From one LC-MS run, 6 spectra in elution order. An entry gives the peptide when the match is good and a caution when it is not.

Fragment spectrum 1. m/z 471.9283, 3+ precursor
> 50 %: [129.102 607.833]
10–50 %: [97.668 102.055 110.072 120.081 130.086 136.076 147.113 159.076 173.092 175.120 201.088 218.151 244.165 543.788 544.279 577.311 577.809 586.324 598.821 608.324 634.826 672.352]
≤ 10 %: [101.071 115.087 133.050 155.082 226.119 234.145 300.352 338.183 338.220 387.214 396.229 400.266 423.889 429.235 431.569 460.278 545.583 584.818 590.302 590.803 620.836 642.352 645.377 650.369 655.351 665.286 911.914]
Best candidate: no reliable match

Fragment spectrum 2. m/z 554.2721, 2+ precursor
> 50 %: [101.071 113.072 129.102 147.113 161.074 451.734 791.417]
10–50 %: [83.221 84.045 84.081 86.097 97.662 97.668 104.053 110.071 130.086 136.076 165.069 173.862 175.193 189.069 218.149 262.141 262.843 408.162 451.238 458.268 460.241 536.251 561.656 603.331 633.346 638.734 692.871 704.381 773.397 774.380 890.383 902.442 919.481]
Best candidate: GMQSAMRAGAK (confidence 0.90)
Precursor mass error: -2.6 ppm
Matched intensity: 71%
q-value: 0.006
Order taken from the database: G1-M2, M6-G9
Ions assigned: y1 at 147.11, y2 at 218.15, y6 at 633.35, y7 at 704.38, y8 at 791.42, y9 at 919.48, y9++ at 460.24, b2 at 189.07, b9 at 890.38, y1-H2O at 129.10, y1-NH3 at 130.09, y8-H2O at 773.40, y8-NH3 at 774.38, y9-NH3 at 902.44, y9-H2O++ at 451.24, y9-NH3++ at 451.73, a2 at 161.07, imm Q-NH3 at 84.05, imm K-NH3 at 84.08, imm Q at 101.07, imm M at 104.05

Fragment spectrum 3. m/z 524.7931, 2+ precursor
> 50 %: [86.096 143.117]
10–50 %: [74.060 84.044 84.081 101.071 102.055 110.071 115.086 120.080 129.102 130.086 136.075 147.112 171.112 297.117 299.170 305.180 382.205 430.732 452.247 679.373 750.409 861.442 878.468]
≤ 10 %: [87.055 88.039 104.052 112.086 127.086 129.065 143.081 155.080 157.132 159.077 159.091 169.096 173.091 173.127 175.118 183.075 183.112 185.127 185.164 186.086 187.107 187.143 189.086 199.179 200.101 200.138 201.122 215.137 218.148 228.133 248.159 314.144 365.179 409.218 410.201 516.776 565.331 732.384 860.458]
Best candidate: AVQANIFGTK (confidence 0.99)
Precursor mass error: +0.3 ppm
Matched intensity: 74%
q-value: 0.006
Order taken from the database: A1-V2
Ions assigned: y1 at 147.11, y2 at 248.16, y3 at 305.18, y4 at 452.25, y5 at 565.33, y6 at 679.37, y7 at 750.41, y8 at 878.47, b2 at 171.11, b3 at 299.17, y1-H2O at 129.10, y1-NH3 at 130.09, y8-H2O at 860.46, y8-NH3 at 861.44, y8-H2O++ at 430.73, a2 at 143.12, internal GT at 159.08, internal AN at 186.09, internal QA at 200.10, internal VQ-CO at 200.14, internal VQ at 228.13, internal QAN at 314.14, imm T at 74.06, imm Q-NH3 at 84.04, imm K-NH3 at 84.08, imm L/I at 86.10, imm N at 87.06, imm Q at 101.07, imm F at 120.08

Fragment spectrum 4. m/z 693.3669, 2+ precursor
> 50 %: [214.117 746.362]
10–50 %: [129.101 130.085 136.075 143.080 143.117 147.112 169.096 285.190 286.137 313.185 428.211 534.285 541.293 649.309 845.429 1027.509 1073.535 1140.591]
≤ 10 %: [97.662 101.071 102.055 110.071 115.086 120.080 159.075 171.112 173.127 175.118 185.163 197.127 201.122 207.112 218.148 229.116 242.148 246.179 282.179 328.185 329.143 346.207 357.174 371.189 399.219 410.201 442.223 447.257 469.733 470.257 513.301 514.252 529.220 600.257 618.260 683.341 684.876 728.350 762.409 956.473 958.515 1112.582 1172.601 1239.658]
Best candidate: unknown

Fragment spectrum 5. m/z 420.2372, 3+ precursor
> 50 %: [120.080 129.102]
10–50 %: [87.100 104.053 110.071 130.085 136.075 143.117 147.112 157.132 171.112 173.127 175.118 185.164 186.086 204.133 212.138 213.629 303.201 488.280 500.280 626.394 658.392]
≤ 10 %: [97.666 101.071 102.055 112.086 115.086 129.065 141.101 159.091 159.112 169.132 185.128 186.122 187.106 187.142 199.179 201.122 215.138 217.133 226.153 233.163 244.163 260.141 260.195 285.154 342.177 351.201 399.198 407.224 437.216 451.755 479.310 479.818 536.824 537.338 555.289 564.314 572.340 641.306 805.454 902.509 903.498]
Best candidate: MKPPFGIGQVGK (confidence 0.99)
Precursor mass error: -0.5 ppm
Matched intensity: 53%
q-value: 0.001
Order taken from the database: M1-K2, F5-I7, G8-Q9
Ions assigned: y1 at 147.11, y2 at 204.13, y3 at 303.20, y5 at 488.28, y8 at 805.45, y9 at 902.51, y9++ at 451.76, y10++ at 500.28, b2 at 260.14, y1-H2O at 129.10, y1-NH3 at 130.09, y2-H2O at 186.12, y2-NH3 at 187.11, b4-NH3 at 437.22, b6-NH3 at 641.31, internal GQV at 285.15, internal PPF at 342.18, internal PPFG at 399.20, imm Q at 101.07, imm M at 104.05, imm F at 120.08

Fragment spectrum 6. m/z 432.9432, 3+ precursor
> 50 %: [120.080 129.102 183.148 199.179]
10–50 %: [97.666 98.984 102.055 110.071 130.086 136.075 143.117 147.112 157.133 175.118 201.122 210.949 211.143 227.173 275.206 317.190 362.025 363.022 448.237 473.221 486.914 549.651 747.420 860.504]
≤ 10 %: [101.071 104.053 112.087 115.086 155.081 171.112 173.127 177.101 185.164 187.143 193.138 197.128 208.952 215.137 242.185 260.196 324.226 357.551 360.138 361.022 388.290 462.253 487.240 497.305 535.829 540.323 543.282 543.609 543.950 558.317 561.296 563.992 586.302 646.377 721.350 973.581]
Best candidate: no peptide assigned

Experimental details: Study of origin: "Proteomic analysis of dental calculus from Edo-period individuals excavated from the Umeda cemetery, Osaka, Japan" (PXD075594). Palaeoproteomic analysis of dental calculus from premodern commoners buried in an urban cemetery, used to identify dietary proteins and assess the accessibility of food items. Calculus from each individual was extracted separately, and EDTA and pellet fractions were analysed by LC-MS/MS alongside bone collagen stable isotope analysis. Experimental condition: organism: Homo sapiens; material: dental calculus (archaeological). Enzyme: trypsin. Instrument: Q Exactive Plus, HCD.